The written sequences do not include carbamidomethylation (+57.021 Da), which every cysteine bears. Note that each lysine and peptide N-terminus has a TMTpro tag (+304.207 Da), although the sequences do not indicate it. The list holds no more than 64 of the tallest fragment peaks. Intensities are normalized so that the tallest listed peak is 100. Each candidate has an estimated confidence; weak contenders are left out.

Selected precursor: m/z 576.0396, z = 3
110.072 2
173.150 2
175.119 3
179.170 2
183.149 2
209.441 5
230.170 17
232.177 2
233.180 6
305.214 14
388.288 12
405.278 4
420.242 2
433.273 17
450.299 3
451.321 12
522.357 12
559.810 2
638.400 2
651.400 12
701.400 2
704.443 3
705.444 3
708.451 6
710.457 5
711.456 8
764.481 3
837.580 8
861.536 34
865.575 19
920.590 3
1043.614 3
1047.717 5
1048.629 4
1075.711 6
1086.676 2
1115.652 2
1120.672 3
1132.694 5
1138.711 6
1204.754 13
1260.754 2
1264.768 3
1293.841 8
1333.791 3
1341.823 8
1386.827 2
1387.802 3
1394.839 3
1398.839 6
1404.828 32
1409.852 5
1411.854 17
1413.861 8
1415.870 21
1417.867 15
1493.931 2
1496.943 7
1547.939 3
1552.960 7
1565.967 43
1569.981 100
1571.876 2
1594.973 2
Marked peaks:
| m/z | ion |
|---|---|
| 451.32 | y1 |
| 522.36 | y2 |
| 651.40 | y3 |
| 764.48 | y4 |
| 861.54 | y5 |
| 1293.84 | y6 |
| 433.27 | b1 |
| 865.58 | b2 |
| 1075.71 | b4 |
| 1204.75 | b5 |
| 638.40 | b6^2 |
| 405.28 | a1 |
| 837.58 | a2 |
| 1047.72 | a4 |
| 305.21 | intact tag |
Possible peptides:
1. QKPIEAK | strong
Calculated monoisotopic mass: 1725.0970 Da | Explained intensity: 29% | Observed mass: 1725.097 Da

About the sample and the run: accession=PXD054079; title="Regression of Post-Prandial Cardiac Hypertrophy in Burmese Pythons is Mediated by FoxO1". Sample organism: Python bivittatus. Recorded for this sample: material: heart ventricle tissue; mixed: pooled feeding timepoints (TMT multiplex). The sample was digested using trypsin. The data come from Q Exactive HF-X. Fragment m/z values are singly charged equivalents where a charge could be assigned, and as recorded otherwise.